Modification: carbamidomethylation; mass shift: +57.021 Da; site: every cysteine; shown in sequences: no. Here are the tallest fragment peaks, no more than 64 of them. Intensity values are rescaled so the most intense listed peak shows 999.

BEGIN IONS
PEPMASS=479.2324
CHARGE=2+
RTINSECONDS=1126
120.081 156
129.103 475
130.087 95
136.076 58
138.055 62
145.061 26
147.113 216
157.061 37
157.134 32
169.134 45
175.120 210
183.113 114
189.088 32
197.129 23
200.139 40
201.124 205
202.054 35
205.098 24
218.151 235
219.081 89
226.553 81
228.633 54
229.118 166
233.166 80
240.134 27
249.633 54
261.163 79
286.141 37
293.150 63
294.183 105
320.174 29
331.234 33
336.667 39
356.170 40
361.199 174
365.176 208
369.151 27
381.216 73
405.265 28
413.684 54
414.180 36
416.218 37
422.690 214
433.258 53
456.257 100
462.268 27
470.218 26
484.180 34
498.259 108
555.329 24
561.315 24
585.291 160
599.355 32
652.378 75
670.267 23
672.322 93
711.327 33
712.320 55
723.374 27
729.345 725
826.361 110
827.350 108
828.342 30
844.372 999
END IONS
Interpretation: IDGSSHWR [99%]
Modifications: none; Elemental formula: C41H60N14O13; Calculated monoisotopic mass: 956.4464 Da; Bond coverage: 7 of 7; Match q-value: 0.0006; Protein's organism: Fervidobacterium pennivorans; Observed mass: 956.450 Da; Residues whose order the peaks leave open: none
Marked peaks: 145.061 [internal GS] | 175.120 [y(1)] | 201.124 [a(2)] | 229.118 [b(2)] | 286.141 [b(3)] | 293.150 [y(4)++] | 336.667 [y(5)++] | 356.170 [y(6)-H2O++] | 361.199 [y(2)] | 365.176 [y(6)++] | 369.151 [internal GSSH] | 413.684 [y(7)-H2O++] | 414.180 [y(7)-NH3++] | 422.690 [y(7)++] | 498.259 [y(3)] | 585.291 [y(4)] | 672.322 [y(5)] | 712.320 [y(6)-NH3] | 729.345 [y(6)] | 826.361 [y(7)-H2O] | 827.350 [y(7)-NH3] | 844.372 [y(7)]

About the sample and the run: Material from Fervidobacterium pennivorans DSM 9078 was analysed. Recorded for this sample: strain: DSM 9078; genome: CP003260. The protease used was trypsin. The instrument used was Orbitrap Exploris 480.